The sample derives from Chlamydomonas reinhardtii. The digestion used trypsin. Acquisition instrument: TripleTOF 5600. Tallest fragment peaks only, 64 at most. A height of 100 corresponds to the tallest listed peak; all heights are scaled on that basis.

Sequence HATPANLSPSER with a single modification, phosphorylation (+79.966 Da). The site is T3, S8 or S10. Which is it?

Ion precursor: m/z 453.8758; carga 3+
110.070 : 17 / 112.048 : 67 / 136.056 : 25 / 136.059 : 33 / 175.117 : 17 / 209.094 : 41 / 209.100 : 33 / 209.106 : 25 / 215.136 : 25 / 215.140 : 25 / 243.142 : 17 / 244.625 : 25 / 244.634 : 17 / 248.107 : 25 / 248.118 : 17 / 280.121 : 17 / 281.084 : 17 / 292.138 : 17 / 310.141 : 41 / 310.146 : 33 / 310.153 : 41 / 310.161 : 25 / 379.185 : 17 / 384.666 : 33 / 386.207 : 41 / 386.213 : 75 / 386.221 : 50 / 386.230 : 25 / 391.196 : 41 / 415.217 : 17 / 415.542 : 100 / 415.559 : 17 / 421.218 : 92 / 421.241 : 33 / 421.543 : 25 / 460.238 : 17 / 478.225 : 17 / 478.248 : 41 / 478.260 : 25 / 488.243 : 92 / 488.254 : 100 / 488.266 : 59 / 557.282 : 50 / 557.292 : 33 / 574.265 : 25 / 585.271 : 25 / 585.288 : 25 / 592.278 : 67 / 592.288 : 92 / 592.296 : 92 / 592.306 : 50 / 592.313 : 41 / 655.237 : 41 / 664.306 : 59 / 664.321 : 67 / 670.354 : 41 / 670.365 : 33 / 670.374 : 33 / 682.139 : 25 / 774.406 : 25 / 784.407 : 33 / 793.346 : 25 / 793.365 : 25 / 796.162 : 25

Localized to S8: HATPANLS[Phospho]PSER. The signal assigned to y4++ at 244.625, y3 at 391.196 and y4 at 488.243 is compatible with S8 and not with S10. The modification must be on S8, not on T3, to fit b3 at 310.153, b5 at 478.248 and b6 at 592.288.

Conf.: secure, 99%
Fragment annotation: 110.070 = H immonium, 175.117 = y1, 209.106 = b2, 244.625 = y4++, 292.138 = b3-H2O, 310.153 = b3, 384.666 = y6++, 391.196 = y3, 421.218 = precursor-H3PO4+++, 460.238 = b5-H2O, 478.248 = b5, 488.243 = y4, 574.265 = b6-H2O, 592.288 = b6, 655.237 = y5, 670.354 = y6-H3PO4, 784.407 = y7-H3PO4